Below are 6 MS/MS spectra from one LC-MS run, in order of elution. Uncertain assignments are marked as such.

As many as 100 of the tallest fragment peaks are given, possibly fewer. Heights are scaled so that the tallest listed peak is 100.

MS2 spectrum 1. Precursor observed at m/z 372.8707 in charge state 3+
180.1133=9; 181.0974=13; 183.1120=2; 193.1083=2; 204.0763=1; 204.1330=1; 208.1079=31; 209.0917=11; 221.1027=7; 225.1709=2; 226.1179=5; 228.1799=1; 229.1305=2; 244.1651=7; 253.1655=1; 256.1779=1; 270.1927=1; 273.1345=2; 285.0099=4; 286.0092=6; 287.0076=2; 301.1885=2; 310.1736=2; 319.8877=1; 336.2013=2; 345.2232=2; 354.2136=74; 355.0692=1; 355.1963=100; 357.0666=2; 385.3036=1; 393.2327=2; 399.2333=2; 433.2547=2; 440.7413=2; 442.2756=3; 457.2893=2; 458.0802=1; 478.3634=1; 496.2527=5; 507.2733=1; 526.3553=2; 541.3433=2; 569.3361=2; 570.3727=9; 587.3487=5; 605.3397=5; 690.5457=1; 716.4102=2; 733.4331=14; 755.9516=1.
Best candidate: VM[+15.9949]HYLRPGK (probable)
Mods: oxidation on M2; Error: -0.6 ppm; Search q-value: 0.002; Observed mass: 1115.590 Da
Peaks accounted for:
ion	m/z
y_2+	204.13
y_3+	301.19
y_4+	457.29
y_5+	570.37
y_6+	733.43
y_6-NH3+	716.41
b_2-CH4SO+	183.11

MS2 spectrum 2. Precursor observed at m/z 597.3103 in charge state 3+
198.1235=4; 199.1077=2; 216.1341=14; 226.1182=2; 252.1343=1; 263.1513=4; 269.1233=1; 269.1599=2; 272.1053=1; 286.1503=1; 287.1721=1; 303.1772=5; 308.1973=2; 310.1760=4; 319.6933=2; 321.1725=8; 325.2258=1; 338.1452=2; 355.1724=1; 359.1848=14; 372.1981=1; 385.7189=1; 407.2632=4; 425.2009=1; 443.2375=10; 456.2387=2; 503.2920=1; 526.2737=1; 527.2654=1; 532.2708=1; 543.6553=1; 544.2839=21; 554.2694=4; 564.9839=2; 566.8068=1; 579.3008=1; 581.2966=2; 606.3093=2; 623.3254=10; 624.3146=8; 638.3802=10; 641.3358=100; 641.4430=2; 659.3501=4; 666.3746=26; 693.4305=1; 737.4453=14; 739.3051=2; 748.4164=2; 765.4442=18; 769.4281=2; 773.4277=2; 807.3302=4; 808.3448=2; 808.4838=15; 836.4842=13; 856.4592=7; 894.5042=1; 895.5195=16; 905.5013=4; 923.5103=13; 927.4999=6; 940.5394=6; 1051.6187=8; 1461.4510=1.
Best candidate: no confident match
Observed mass: 1788.909 Da

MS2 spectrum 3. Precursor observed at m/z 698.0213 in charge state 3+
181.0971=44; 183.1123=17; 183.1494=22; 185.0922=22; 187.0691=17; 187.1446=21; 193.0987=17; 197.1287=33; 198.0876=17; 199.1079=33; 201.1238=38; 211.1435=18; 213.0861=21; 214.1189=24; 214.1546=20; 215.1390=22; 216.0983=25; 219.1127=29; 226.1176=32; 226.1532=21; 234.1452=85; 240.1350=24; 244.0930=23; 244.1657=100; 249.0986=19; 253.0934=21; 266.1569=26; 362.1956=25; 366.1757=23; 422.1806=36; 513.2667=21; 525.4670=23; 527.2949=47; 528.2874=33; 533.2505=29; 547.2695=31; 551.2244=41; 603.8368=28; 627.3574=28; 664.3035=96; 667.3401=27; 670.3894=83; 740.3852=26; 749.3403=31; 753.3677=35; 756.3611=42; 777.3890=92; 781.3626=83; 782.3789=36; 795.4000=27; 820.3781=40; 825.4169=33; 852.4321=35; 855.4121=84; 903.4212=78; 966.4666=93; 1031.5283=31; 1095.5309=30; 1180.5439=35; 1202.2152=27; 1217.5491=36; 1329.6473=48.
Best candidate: ISPTVQHIC[+57.0215]AAHLLEC[+57.0215]SR (probable)
Mods: carbamidomethylation on C9 and carbamidomethylation on C16; Error: +3.2 ppm; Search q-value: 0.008; Observed mass: 2091.042 Da
Peaks accounted for:
ion	m/z
y_3+	422.18
y_4+	551.22
y_5+	664.30
y_6+	777.39
y_11+	1329.65
b_2+	201.12
b_2-H2O+	183.11

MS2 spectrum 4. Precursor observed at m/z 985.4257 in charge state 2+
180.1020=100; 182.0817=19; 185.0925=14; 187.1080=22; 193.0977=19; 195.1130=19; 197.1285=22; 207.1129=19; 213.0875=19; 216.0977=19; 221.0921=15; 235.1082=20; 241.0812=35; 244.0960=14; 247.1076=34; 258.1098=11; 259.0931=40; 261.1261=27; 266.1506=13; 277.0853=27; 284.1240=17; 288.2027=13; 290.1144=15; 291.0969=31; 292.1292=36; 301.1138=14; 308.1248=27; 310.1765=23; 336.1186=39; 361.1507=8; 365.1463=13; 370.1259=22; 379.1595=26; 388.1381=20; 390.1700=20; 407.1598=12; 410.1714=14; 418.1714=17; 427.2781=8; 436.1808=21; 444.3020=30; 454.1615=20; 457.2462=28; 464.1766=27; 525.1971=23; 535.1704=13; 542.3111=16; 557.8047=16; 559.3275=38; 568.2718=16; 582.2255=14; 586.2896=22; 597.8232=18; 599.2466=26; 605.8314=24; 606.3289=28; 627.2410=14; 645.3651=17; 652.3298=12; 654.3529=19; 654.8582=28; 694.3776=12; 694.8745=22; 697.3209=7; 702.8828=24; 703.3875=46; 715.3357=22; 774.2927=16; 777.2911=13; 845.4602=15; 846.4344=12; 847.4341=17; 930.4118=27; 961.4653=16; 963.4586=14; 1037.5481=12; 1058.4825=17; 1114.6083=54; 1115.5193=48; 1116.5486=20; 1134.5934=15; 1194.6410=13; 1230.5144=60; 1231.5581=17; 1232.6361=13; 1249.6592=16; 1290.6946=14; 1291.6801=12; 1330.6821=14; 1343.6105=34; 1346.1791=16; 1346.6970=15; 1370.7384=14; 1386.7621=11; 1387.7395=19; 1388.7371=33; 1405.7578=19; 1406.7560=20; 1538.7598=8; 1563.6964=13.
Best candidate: no peptide assigned
Observed mass: 1968.837 Da

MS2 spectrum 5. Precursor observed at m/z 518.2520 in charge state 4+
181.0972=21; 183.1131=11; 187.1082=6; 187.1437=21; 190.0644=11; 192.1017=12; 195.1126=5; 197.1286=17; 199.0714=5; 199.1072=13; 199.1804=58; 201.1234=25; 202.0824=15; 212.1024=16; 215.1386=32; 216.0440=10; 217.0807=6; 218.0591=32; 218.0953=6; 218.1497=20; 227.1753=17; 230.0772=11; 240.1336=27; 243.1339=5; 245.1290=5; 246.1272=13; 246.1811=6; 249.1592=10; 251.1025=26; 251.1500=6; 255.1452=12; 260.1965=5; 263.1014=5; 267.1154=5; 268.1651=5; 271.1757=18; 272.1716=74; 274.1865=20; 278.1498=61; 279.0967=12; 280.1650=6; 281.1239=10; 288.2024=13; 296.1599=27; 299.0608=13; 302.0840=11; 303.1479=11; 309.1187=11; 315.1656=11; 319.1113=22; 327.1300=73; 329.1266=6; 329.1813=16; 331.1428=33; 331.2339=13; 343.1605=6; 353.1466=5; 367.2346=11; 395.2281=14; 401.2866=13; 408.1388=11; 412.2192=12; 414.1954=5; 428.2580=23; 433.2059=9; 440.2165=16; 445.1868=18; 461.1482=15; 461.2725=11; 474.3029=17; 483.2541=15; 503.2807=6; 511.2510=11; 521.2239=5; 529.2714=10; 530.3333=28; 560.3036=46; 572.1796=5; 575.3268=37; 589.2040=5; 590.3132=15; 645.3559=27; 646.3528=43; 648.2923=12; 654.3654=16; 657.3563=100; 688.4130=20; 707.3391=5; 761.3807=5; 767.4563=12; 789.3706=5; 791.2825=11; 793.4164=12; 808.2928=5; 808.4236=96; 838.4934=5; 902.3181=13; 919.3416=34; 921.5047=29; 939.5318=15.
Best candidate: not identified
Observed mass: 2068.979 Da

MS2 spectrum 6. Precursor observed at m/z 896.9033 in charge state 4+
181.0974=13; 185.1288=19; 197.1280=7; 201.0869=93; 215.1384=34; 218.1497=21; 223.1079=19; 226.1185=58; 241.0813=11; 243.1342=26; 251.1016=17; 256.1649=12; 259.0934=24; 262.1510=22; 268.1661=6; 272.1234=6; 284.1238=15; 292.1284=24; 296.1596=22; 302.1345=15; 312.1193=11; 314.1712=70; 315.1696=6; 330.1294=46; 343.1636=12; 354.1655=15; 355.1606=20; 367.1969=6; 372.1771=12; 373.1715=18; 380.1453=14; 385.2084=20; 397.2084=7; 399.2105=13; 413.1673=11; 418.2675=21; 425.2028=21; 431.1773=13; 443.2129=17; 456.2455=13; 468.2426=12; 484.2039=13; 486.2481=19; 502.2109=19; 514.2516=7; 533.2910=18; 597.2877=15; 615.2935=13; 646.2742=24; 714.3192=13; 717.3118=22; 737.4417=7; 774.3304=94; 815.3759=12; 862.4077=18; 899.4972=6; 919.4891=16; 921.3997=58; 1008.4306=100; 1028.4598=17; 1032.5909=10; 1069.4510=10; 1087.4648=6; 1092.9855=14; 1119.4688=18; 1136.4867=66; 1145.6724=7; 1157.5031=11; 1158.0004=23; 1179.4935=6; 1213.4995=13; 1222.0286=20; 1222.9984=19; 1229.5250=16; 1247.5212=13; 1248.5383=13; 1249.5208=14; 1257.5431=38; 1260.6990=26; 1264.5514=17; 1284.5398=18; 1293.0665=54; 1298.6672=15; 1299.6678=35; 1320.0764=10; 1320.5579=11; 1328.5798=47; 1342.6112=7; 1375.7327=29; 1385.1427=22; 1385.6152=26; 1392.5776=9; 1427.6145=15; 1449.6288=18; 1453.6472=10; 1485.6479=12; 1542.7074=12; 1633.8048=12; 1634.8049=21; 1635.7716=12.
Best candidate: no peptide assigned
Observed mass: 3583.584 Da

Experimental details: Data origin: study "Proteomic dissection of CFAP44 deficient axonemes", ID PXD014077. Species: Leishmania mexicana MHOM/GT/2001/U1103. The study asks how loss of the axonemal protein CFAP44 changes the protein composition of the Leishmania mexicana flagellar axoneme. Flagellar skeletons were purified from CFAP44 knockout promastigotes and the parental Cas9 T7 line and compared by label-free quantitative proteomics. Sample details: strain: MHOM/GT/2001/U1103 Cas9 T7; material: flagellar skeletons (axonemes) of promastigotes; genotype: parental (Cas9 T7); extract: detergent- and salt-insoluble flagellar skeleton fraction. Digestion was done with trypsin. Spectra from Q Exactive, fragmentation method HCD.